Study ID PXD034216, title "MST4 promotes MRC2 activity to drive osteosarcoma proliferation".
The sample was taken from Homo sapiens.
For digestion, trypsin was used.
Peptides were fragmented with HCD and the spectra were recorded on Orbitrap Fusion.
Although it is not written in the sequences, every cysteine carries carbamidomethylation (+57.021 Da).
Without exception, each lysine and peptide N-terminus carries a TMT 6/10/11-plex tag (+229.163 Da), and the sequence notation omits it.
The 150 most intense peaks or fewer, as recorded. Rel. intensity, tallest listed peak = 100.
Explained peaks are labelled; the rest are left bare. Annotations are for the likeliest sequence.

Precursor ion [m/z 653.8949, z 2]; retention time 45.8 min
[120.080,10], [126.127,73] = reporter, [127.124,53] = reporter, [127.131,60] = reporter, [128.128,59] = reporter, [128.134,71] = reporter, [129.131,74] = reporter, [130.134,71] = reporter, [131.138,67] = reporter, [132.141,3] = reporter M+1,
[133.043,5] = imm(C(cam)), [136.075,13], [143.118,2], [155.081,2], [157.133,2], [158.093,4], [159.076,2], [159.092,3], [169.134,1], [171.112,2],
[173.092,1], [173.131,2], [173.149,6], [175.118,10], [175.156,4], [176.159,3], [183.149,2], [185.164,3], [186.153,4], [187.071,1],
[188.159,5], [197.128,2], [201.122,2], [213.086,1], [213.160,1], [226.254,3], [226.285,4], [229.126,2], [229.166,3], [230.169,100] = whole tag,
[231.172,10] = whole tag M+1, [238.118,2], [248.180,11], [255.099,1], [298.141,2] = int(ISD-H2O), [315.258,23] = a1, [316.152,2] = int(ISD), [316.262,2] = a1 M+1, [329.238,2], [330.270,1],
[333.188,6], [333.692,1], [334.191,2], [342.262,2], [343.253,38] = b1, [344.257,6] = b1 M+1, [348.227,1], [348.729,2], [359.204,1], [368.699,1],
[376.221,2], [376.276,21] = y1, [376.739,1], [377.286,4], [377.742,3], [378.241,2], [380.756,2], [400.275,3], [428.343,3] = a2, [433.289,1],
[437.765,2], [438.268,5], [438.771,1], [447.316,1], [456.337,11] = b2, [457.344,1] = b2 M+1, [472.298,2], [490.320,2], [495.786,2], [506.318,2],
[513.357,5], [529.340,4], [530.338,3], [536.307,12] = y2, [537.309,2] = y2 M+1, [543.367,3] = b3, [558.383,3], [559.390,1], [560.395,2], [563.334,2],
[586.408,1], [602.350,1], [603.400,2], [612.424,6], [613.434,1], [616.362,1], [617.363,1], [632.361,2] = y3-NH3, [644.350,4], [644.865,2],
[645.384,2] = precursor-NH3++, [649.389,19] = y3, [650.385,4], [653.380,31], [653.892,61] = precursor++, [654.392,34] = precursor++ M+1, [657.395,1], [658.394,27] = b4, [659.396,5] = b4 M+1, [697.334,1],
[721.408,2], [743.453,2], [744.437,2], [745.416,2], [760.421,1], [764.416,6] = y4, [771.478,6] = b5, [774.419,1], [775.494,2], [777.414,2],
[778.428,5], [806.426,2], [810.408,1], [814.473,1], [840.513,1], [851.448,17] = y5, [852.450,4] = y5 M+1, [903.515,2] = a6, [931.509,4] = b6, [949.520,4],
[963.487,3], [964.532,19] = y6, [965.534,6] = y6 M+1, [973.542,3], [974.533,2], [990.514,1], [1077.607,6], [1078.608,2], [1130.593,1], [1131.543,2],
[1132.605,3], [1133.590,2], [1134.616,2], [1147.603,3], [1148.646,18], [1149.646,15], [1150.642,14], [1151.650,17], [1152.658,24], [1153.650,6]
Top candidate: IISDLCK
Match confidence: confident
Calculated mass: 1305.7732 Da; Precursor mass error: +1.6 ppm; Explained intensity: 71%; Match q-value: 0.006; Organism: Homo sapiens